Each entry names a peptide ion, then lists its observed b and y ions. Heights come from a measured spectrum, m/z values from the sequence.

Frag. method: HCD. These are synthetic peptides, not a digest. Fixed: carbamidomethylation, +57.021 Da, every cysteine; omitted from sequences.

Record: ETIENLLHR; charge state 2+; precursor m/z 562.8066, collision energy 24
175.119 / 0.526 = y(1)+
231.098 / 0.368 = b(2)+
312.178 / 0.737 = y(2)+
326.698 / 0.053 = y(5)++
344.182 / 0.105 = b(3)+
391.219 / 0.105 = y(6)++
425.262 / 0.631 = y(3)+
447.761 / 0.895 = y(7)++
473.224 / 0.105 = b(4)+
498.285 / 0.421 = y(8)++
538.346 / 0.368 = y(4)+
587.267 / 0.053 = b(5)+
652.389 / 0.790 = y(5)+
700.351 / 0.105 = b(6)+
781.432 / 1.000 = y(6)+
813.435 / 0.053 = b(7)+
894.516 / 0.526 = y(7)+
950.494 / 0.211 = b(8)+

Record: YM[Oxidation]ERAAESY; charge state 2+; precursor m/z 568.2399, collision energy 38
182.081 / 1.000 = y(1)+
269.113 / 0.510 = y(2)+
298.628 / 0.030 = b(4)++
311.106 / 0.060 = b(2)+
334.147 / 0.040 = b(5)++
369.666 / 0.060 = b(6)++
434.187 / 0.050 = b(7)++
477.703 / 0.020 = b(8)++
596.250 / 0.060 = b(4)+
667.287 / 0.080 = b(5)+
696.331 / 0.070 = y(6)+
738.324 / 0.230 = b(6)+
825.374 / 0.360 = y(7)+
867.367 / 0.470 = b(7)+
954.399 / 0.170 = b(8)+
972.409 / 0.120 = y(8)+

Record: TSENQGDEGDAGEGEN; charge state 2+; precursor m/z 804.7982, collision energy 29
133.061 / 1.000 = y(1)+
262.103 / 0.130 = y(2)+
319.125 / 0.330 = y(3)+
432.173 / 0.160 = b(4)+
448.167 / 0.080 = y(4)+
505.189 / 0.200 = y(5)+
560.231 / 0.190 = b(5)+
576.226 / 0.140 = y(6)+
617.253 / 0.080 = b(6)+
732.279 / 0.180 = b(7)+
748.274 / 0.150 = y(8)+
861.322 / 0.120 = b(8)+
1033.370 / 0.210 = b(10)+
1290.472 / 0.100 = b(13)+

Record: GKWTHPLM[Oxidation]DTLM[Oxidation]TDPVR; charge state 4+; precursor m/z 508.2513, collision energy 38
175.119 / 0.250 = y(1)+
186.124 / 0.180 = b(2)+
274.187 / 0.050 = y(2)+
371.240 / 1.000 = y(3)+
410.727 / 0.030 = b(7)++
484.245 / 0.050 = b(8)++
486.267 / 0.080 = y(4)+
541.758 / 0.070 = b(9)++
587.315 / 0.160 = y(5)+
592.282 / 0.060 = b(10)++
610.310 / 0.120 = b(5)+
734.350 / 0.040 = y(6)+
820.446 / 0.020 = b(7)+

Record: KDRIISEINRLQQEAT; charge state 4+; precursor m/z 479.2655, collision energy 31
120.066 / 0.890 = y(1)+
191.103 / 0.110 = y(2)+
257.161 / 0.050 = b(4)++
313.703 / 0.100 = b(5)++
357.219 / 0.040 = b(6)++
400.230 / 0.030 = b(3)+
409.239 / 0.110 = b(10)+++
421.740 / 0.240 = b(7)++
423.227 / 0.020 = y(7)++
446.933 / 0.090 = b(11)+++
478.282 / 0.160 = b(8)++
489.619 / 0.780 = b(12)+++
513.314 / 0.030 = b(4)+
532.306 / 0.780 = b(13)+++
535.304 / 0.020 = b(9)++
575.320 / 0.380 = b(14)+++
601.312 / 0.020 = y(10)++
613.354 / 0.150 = b(10)++
626.398 / 0.060 = b(5)+
669.896 / 0.230 = b(11)++
733.926 / 1.000 = b(12)++
797.955 / 0.630 = b(13)++
842.473 / 0.110 = b(7)+
862.476 / 0.560 = b(14)++